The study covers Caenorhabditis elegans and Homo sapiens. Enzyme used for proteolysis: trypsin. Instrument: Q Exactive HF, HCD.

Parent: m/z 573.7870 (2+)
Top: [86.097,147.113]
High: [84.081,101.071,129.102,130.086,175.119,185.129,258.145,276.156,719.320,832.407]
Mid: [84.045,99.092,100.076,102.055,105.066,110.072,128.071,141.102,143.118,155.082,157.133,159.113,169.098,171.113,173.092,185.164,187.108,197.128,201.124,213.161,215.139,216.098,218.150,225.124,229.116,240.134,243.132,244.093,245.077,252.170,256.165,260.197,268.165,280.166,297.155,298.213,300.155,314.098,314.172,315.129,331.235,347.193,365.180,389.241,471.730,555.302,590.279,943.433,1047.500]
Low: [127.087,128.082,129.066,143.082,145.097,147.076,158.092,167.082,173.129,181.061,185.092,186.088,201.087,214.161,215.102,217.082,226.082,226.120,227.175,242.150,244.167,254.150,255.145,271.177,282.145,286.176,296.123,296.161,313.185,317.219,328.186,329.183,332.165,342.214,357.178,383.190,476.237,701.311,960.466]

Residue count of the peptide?
10 residues.

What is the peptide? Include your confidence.
VSQLENEAEK - 99%

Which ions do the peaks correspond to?
84.045,imm. E-H2O
84.081,imm. K-NH3
86.097,imm. L/I
101.071,imm. Q
102.055,imm. E
129.102,y1-H2O
130.086,y1-NH3
147.113,y1
159.113,a2
169.098,b2-H2O
187.108,b2
258.145,y2-H2O
276.156,y2
297.155,b3-H2O
315.129,int. NEA
329.183,y3-H2O
347.193,y3
357.178,int. LEN
471.730,y8-H2O++
476.237,y4
590.279,y5
701.311,y6-H2O
719.320,y6
832.407,y7
943.433,y8-NH3
960.466,y8
1047.500,y9

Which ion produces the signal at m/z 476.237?
The annotation at m/z 476.237 is y4, which stands for the last 4 residues (EAEK), charge 1+.

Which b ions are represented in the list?
b2.

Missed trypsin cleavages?
None present.

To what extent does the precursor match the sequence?
From the calculated m/z, 573.7855, an error of +2.6 ppm follows.